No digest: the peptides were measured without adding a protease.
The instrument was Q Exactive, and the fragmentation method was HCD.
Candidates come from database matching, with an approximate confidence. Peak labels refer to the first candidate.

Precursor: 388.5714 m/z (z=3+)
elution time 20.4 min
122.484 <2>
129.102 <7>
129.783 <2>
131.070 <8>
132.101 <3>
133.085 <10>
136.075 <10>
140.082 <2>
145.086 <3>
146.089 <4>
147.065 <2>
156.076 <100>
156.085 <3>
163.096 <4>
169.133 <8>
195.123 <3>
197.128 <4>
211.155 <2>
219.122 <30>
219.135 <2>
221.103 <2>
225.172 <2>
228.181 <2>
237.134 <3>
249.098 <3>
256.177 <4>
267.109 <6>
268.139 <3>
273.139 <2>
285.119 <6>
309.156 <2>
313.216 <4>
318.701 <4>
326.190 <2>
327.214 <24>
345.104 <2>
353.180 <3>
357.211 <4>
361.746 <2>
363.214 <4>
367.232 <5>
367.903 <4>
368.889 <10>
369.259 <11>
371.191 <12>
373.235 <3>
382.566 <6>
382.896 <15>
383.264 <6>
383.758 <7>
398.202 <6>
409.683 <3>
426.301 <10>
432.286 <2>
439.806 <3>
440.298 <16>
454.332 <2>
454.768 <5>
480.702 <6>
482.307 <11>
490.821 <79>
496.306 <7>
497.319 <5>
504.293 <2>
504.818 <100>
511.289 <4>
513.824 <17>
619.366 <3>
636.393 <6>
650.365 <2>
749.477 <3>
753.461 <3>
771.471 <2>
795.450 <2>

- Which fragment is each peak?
  y1 +H 156.076, y2 +E 285.119, y3 +L 398.202, y4 +I 511.289, y6 +QR 795.450, y7^2+ +I 454.768, b2 +RV 256.177, b3 +I 369.259, b4 +Q 497.319, b5^2+ +R 327.214, b6^2+ +I 383.758, b7^2+ +L 440.298, b8^2+ +E 504.818, y2-H2O 267.109, y5-NH3 650.365, b5-NH3 636.393, b5-NH3^2+ 318.701, b6-NH3 749.477, b8-NH3^2+ 496.306, a2 228.181, prec-H2O^3+ 382.566, prec-NH3^3+ 382.896

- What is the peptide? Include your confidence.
  RVIQRILEH
How sure: confident, 99%
Next best: none

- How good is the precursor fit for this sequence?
  Expected m/z 388.5718; deviation -0.9 ppm.

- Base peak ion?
  mz=156.076; ion=y1; description=the last residue (H), charge 1+